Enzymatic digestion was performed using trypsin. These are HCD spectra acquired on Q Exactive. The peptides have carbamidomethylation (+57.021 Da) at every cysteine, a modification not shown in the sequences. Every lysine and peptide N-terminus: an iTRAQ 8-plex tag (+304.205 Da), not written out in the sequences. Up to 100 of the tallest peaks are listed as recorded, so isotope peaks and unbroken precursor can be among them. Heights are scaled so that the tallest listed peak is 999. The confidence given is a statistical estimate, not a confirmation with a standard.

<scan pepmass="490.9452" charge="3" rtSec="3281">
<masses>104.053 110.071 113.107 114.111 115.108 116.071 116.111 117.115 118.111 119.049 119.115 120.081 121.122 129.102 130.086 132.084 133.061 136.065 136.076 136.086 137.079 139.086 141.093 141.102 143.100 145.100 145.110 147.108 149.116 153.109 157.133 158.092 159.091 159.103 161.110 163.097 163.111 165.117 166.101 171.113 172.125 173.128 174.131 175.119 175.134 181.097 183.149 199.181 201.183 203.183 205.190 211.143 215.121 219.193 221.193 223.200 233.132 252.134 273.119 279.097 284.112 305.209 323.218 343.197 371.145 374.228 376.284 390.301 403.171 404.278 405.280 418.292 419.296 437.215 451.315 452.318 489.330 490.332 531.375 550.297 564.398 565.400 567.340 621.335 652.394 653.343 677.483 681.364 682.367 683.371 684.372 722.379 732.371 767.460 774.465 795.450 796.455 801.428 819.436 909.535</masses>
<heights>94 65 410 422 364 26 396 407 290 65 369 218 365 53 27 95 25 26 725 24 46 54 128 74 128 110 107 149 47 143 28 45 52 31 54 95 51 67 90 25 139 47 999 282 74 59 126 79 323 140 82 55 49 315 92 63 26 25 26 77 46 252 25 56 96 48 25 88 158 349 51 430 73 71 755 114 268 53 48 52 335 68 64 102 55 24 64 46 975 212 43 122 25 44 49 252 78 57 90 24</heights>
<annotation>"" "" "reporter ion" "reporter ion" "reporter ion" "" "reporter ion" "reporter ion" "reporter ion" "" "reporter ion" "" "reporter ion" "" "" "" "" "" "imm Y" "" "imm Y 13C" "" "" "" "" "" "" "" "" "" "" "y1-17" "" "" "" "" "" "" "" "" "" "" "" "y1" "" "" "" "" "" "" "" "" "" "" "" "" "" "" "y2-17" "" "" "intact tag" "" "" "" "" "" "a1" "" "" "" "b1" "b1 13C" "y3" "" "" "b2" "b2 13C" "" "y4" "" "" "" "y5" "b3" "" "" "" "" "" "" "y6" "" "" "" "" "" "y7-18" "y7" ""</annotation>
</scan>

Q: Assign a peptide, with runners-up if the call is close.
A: IAYPTALFDR (high)